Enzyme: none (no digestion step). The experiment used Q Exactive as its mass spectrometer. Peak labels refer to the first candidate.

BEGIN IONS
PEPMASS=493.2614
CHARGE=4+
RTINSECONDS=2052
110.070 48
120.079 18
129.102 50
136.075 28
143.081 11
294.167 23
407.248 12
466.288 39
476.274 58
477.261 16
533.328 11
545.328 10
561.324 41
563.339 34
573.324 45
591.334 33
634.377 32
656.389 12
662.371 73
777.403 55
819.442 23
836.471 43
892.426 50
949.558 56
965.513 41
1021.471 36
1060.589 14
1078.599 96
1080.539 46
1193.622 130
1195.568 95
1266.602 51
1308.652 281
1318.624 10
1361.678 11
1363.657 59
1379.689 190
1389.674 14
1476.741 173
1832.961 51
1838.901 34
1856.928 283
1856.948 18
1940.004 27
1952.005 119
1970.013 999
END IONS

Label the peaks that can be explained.
y6 (836.47); y7 +L (949.56); y8 +E (1078.60); y9 +D (1193.62); y10 +D (1308.65); y11 +A (1379.69); y12 +P (1476.74); y15 +RLS (1832.96); b2 +HR (294.17); b3 +L (407.25); b5 +SP (591.33); b6 +A (662.37); b7 +D (777.40); b8 +D (892.43); b9 +E (1021.47); y5-NH3 (656.39); y6-NH3 (819.44); y8-H2O (1060.59); y11-H2O (1361.68); b4-H2O (476.27); b4-NH3 (477.26); b5-H2O (573.32); a5 (563.34); a6 (634.38); parent (1970.01); H immonium (110.07); Y immonium (136.08)

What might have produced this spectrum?
HRLSPADDELYQRTRI (confident)

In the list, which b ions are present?
b2, b3, b5, b6, b7, b8 and b9.

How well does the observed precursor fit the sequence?
Calculation gives m/z 493.2605, hence an error of +1.8 ppm.

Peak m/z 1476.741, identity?
At m/z 1476.741: y12, corresponding to the last 12 residues (PADDELYQRTRI), charge 1+.

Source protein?
NADH dehydrogenase [ubiquinone] 1 alpha subcomplex assembly factor 3 (NDUFAF3, Q9BU61), residues 32 to 47.